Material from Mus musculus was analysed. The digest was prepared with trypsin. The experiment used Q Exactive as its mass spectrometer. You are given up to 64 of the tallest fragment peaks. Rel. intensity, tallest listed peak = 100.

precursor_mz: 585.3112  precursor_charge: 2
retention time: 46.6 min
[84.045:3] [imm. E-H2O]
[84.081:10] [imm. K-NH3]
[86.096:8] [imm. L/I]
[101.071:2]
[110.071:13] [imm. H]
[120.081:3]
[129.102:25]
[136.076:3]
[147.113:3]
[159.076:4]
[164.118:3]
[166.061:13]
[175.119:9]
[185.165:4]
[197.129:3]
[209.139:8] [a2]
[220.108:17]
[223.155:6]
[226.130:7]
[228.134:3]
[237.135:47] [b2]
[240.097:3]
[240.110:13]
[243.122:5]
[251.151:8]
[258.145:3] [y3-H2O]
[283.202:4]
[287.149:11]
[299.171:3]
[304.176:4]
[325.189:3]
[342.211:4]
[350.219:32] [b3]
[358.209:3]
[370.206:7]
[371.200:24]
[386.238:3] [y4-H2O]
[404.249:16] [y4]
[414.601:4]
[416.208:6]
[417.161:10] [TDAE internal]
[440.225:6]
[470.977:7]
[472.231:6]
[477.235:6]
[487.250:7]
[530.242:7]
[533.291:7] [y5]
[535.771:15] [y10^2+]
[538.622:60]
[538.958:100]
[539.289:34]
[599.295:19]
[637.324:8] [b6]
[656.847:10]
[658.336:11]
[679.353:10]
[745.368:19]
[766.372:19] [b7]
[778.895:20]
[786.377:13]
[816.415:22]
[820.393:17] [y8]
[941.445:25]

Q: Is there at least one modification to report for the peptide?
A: No modification to report.

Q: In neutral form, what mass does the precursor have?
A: It is 1168.608 Da, since (m/z − 1.00728) × 2 gives that value.

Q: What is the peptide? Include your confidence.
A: VHLTDAEKSAV (firm, 99%)

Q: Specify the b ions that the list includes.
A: b2, b3, b6 and b7.